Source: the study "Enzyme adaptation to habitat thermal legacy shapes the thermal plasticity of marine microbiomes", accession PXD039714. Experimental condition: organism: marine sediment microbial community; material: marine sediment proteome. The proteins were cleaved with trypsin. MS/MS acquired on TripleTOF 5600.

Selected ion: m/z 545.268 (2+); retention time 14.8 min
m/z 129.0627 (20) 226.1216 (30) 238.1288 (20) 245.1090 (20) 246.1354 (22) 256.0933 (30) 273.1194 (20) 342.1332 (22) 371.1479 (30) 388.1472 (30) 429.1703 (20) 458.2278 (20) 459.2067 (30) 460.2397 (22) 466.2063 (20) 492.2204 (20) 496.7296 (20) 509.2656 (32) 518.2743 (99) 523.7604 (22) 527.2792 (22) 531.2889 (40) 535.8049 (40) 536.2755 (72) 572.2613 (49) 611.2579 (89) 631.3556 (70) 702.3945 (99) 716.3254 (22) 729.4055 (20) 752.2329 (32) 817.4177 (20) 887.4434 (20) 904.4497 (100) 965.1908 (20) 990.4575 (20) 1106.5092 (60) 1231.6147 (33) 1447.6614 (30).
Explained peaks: 518.2743 = y4, 631.3556 = y5, 702.3945 = y6, 817.4177 = y7, 904.4497 = y8, 273.1194 = b3, 388.1472 = b4, 572.2613 = b6, 256.0933 = b3-NH3
Sequences that fit:
#1 ANSDALSQQR (confident)
Monoisotopic mass: 1088.5210 Da
Cleavages seen: 5 of 9
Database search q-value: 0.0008
Order taken from the database: A1-N2, S7-R10